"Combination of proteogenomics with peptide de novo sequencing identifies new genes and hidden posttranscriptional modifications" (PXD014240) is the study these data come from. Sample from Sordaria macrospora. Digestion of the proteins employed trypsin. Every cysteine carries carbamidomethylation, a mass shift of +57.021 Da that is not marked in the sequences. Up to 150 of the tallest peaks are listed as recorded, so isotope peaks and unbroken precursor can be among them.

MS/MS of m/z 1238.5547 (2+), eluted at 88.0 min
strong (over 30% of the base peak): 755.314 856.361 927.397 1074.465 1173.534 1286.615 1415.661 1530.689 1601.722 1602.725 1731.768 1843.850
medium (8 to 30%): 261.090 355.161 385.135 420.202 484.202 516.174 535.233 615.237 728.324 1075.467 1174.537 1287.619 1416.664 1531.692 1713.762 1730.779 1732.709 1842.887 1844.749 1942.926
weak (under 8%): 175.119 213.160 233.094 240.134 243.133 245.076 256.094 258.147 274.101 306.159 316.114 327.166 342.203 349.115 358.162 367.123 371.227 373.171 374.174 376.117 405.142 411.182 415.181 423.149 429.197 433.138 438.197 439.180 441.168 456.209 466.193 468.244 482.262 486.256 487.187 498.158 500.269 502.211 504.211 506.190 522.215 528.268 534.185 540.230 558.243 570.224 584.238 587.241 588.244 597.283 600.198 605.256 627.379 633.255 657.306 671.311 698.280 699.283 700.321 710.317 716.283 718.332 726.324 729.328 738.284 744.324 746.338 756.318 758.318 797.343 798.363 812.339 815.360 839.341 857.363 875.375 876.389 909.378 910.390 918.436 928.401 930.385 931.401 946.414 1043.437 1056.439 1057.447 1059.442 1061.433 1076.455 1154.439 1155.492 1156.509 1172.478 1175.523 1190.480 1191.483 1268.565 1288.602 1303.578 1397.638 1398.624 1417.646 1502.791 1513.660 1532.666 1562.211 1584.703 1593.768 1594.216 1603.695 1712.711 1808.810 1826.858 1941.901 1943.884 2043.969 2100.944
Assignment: MEDGTVLEADEIVFATGYDNMR
Reliability: 99%
Intensity explained: 75%
Taxon: Sordaria macrospora
Observed mass: 2475.095 Da
Matched peaks:
y1 175.119
y2 306.159
y3 420.202
y4 535.233
y6 755.314
y7 856.361
y8 927.397
y9 1074.465
y10 1173.534
y11 1286.615
y12 1415.661
y13 1530.689
y14 1601.722
y15 1730.779
y16 1843.850
y17 1942.926
y18 2043.969
b2 261.090
b3 376.117
b4 433.138
b5 534.185
b6 633.255
b7 746.338
b8 875.375
b9 946.414
b11 1190.480
b12 1303.578
y6-NH3 738.284
y7-NH3 839.341
y8-H2O 909.378
y9-NH3 1057.447
y12-H2O 1397.638
y12-NH3 1398.624
y13-NH3 1513.660
y14-NH3 1584.703
b5-H2O 516.174
b6-H2O 615.237
b7-H2O 728.324
b10-H2O 1043.437
b11-H2O 1172.478
a2 233.094
a4 405.142
a5 506.190
a6 605.256
internal VL 213.160
internal GTV-H2O 240.134
internal LE 243.133
internal ED 245.076
internal DGT-H2O 256.094
internal GTV 258.147
internal DGT 274.101
internal EAD 316.114
internal VLE 342.203
internal DEI 358.162
internal GTVL 371.227
internal DGTV 373.171
internal LEAD 429.197
internal DGTV+i 374.174
b7-H2O+i 729.328
y6+i 756.318
y7+i 857.363
y8+i 928.401
y9+i 1075.467
y10+i 1174.537
b11+i 1191.483
y11+i 1287.619
y12+i 1416.664
y13+i 1531.692
y14+i 1602.725